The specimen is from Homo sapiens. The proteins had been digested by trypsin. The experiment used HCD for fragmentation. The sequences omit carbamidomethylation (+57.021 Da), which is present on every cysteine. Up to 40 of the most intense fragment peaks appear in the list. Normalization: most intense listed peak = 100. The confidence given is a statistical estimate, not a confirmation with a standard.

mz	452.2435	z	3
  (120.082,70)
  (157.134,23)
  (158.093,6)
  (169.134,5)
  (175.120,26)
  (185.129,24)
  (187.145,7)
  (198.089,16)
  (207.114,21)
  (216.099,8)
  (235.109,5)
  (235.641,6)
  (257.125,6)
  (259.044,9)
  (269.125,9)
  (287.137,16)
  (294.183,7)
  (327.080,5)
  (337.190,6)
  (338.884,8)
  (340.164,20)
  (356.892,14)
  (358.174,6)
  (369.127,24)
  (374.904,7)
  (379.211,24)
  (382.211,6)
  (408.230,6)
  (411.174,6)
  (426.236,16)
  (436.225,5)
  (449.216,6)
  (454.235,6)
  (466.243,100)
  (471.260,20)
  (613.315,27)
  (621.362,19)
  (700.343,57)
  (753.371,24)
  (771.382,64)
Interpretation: LAANTIASFSGFR (99%)
Modified residues: none; Chemical formula: C61H95N17O18; Share of listed intensity explained: 76%; Bonds covered: 8 of 12; Stretches of unproven order: L1-A2, A3-T5, G11-F12
Marked peaks: 175.120 = y(1) | 379.211 = y(3) | 466.243 = y(4) | 613.315 = y(5) | 700.343 = y(6) | 771.382 = y(7) | 185.129 = b(2) | 471.260 = b(5) | 158.093 = y(1)-NH3 | 449.216 = y(4)-NH3 | 753.371 = y(7)-H2O | 454.235 = b(5)-NH3 | 157.134 = a(2) | 198.089 = int. NT-H2O | 207.114 = int. SF-CO | 216.099 = int. NT | 235.109 = int. SF | 257.125 = int. AAN | 269.125 = int. ANT-H2O | 287.137 = int. ANT | 358.174 = int. AANT | 120.082 = imm(F)